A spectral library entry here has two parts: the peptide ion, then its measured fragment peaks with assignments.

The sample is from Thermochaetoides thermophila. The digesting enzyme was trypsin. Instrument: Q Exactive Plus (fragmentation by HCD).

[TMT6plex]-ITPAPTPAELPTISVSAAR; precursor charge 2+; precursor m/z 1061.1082
117.900[8]
117.905[4]
117.956[10]
117.961[4]
169.096[4] <internal PA>
171.112[4] <internal TP-CO>
173.149[4]
173.462[12]
173.472[15]
175.118[13] <y1>
176.159[4]
188.159[4]
199.107[7] <internal TP>
229.166[4]
230.170[69] <tag ion>
248.180[12]
270.144[4] <internal TPA>
298.138[12] <internal PAE>
315.258[36] <a1>
342.251[3]
343.253[69] <b1>
367.197[5] <internal TPAP>
376.274[5]
392.224[7]
400.275[18]
400.311[9]
404.223[4] <y4>
411.224[8] <internal PAEL>
416.306[8] <a2>
426.291[6] <b2-H2O>
443.300[4]
444.265[4]
444.301[100] <b2>
447.313[8]
497.329[5]
523.342[5] <b3-H2O>
584.396[24] <a4>
590.325[9] <y6>
612.390[49] <b4>
656.366[8] <y13^2>
755.417[5] <y15^2>
766.468[4]
782.493[5] <a6>
810.490[23] <b6>
839.458[6] <y17^2>
889.984[8] <y18^2>
901.509[38] <y9>
978.584[5] <b8>
1014.594[25] <y10>
1039.094[25]
1052.103[13] <precursor-H2O^2>
1052.604[25] <precursor-H2O^2 iso1>
1107.620[19] <b9>
1143.631[6] <y11>
1214.665[7] <y12>
1220.705[17] <b10>
1311.723[50] <y13>
1412.770[6] <y14>
1509.822[72] <y15>
1580.859[10] <y16>
1633.889[4]
1677.915[60] <y17>
1735.950[6]
1778.954[11] <y18>
Match probability: 99%

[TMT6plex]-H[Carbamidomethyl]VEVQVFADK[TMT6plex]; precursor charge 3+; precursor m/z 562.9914
101.070[3] <Imm-Q>
110.071[11] <Imm-H>
120.081[24] <Imm-F>
136.075[3]
173.463[5]
173.472[5]
175.119[6]
183.112[3]
191.118[7] <internal FA-CO>
200.139[3] <internal VQ-CO>
212.629[30] <b1^2>
219.113[3] <internal FA>
219.148[5]
228.134[7] <internal VQ>
230.170[26] <tag ion>
248.180[37]
262.162[6] <b2^2>
288.203[4]
312.686[15]
321.681[3]
326.684[65] <b3^2>
353.216[3]
362.220[14]
365.238[3]
376.218[47] <b4^2>
376.275[59] <y1>
384.731[27]
424.250[10] <b1>
426.249[21]
431.242[3] <b5-H2O^2>
439.747[6]
440.247[100] <b5^2>
459.765[3] <y6-H2O^2>
467.270[5]
473.326[5]
481.269[3] <b6-NH3^2>
489.359[3]
489.781[12] <b6^2>
491.302[48] <y2>
505.295[7]
523.317[14] <b2>
530.332[4]
561.337[5]
624.366[4] <a3>
642.353[4]
647.827[6]
652.360[44] <b3>
708.406[5]
709.407[94] <y4>
720.353[9]
723.435[8] <a4>
751.429[56] <b4>
764.438[5]
768.455[5]
808.476[36] <y5>
845.429[3]
851.496[4] <a5>
879.488[43] <b5>
919.508[6] <y6-NH3>
932.458[6]
936.537[6] <y6>
950.562[3] <a6>
978.556[13] <b6>
1010.481[3]
Match probability: 90%